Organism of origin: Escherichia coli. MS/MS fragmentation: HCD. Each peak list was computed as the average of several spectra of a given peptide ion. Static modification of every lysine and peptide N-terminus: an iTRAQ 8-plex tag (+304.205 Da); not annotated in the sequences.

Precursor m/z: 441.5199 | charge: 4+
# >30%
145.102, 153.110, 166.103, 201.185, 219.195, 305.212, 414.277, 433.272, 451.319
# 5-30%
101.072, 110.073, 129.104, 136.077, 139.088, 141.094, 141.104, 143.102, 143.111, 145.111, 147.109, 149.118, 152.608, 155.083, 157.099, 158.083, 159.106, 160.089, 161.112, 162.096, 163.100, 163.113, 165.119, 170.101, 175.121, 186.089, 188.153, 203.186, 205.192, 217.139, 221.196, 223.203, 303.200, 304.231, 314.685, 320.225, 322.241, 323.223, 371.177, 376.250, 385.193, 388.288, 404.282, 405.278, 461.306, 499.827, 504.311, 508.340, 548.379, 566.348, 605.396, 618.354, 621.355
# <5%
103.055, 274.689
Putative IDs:
#1 QANFKDK [90%]
Chemical formula: C58[13C]21H131N20[15N]3O21; Calculated monoisotopic mass: 1762.0505 Da; Share of listed intensity explained: 17%; Bonds covered: 6 of 6; From protein: Acid stress chaperone HdeA (hdeA, P0AES9); Species: Escherichia coli; Residues the ladder does not order: none
Ions assigned: 101.07 [immonium Q]; 305.21 [tag ion]; 405.28 [a1]; 433.27 [b1]; 451.32 [y1]; 499.83 [y3^2+]; 504.31 [b2]; 566.35 [y2]; 618.35 [b3]